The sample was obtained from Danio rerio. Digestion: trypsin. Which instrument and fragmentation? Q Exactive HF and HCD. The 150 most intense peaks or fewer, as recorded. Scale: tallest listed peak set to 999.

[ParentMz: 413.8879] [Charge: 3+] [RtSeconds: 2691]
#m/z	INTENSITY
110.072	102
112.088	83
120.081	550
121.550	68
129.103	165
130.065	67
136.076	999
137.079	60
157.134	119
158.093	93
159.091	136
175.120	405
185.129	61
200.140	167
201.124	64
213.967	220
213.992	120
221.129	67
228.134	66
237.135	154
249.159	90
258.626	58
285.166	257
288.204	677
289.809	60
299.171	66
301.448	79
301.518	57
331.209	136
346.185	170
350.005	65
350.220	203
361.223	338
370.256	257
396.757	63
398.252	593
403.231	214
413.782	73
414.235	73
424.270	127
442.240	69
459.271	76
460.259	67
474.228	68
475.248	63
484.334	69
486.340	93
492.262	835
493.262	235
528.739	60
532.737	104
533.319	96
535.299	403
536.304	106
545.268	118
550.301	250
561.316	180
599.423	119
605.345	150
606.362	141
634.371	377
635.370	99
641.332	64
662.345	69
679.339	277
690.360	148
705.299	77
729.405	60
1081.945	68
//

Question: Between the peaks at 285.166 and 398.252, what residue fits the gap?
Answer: With a residue mass of 113.084, leucine or isoleucine (L/I) matches the gap of 113.086.

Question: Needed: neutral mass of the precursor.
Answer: 1238.642 Da, calculated as (m/z − 1.00728) × 3.

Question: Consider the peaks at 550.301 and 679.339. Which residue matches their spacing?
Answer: Here the gap is 129.038, a match for glutamate (E) with its residue mass of 129.043.

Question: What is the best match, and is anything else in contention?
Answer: RQLYEFDIR (prob. 0.99)

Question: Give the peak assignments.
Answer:
| m/z | ion |
|---|---|
| 175.120 | y1 |
| 288.204 | y2 |
| 403.231 | y3 |
| 550.301 | y4 |
| 679.339 | y5 |
| 285.166 | b2 |
| 398.252 | b3 |
| 561.316 | b4 |
| 690.360 | b5 |
| 158.093 | y1-NH3 |
| 370.256 | a3 |
| 533.319 | a4 |
| 112.088 | imm(R-NH3) |
| 120.081 | imm(F) |
| 136.076 | imm(Y) |
| 137.079 | imm(Y) isotope |
Likely co-fragmented peptide: VHIGQVIMSVR (3+, m/z 413.57): b2 237.135, b3 350.220, y3 361.223, y4 492.262, b5 535.299, y5 605.345, b6 634.371